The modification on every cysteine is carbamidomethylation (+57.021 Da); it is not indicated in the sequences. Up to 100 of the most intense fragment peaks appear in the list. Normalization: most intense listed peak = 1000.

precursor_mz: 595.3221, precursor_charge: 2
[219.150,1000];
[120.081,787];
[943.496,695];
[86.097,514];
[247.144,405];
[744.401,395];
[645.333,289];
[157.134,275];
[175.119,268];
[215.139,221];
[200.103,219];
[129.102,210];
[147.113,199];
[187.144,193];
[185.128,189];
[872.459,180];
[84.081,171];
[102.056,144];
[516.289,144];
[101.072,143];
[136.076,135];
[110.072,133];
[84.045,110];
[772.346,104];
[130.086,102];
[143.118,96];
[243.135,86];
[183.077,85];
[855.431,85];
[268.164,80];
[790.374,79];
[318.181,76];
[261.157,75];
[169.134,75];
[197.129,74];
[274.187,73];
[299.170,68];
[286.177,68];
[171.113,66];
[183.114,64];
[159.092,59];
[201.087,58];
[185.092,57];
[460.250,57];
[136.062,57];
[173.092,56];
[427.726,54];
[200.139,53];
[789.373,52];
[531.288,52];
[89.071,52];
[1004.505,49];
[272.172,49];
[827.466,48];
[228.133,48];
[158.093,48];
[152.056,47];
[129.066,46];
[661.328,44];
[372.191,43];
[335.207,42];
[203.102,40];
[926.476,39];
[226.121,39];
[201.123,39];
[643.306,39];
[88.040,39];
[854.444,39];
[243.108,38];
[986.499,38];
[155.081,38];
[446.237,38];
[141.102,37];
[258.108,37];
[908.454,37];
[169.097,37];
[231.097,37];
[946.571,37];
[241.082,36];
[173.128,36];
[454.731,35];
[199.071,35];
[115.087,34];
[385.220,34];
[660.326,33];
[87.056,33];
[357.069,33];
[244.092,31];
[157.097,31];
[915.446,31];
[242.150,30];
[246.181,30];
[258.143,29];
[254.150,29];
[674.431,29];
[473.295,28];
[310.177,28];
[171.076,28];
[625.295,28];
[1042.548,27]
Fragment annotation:
- y1 +R, 175.119
- y2 +V, 274.187
- y4 +NQ, 516.289
- y5 +E, 645.333
- y6 +V, 744.401
- y7 +Q, 872.459
- y8 +A, 943.496
- b2 +FV, 247.144
- b3 +A, 318.181
- b4 +Q, 446.237
- y1-NH3, 158.093
- y3-NH3, 385.220
- y7-H2O, 854.444
- y7-NH3, 855.431
- y7-H2O^2, 427.726
- y8-NH3, 926.476
- a2, 219.150
- int VA-CO, 143.118
- int VA, 171.113
- int AQ, 200.103
- int QV-CO, 200.139
- int QV, 228.133
- int NQ, 243.108
- int EN, 244.092
- int VAQ, 299.170
- imm E-H2O, 84.045
- imm N, 87.056
- imm Q, 101.072
- imm E, 102.056
- imm F, 120.081
Best match: FVAQVENQVR
Certainty: 0.99
Other possibilities: none found
Modified residues: none; Molecular formula: C52H84N16O16; Theoretical neutral mass: 1188.6251 Da; Precursor error: +3.8 ppm; Explained intensity: 53%; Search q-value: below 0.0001; From protein: Zinc finger CCCH domain-containing protein 15 homolog (F27D4.4, Q93618); Location: 39-48; Organism: Caenorhabditis elegans; Order not fixed by the main ion series: F1-V2, N7-Q8

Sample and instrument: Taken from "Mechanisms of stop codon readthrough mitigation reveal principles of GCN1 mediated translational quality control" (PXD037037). The study covers Caenorhabditis elegans and Homo sapiens. For digestion, trypsin was used. Data were collected with HCD fragmentation on Q Exactive HF.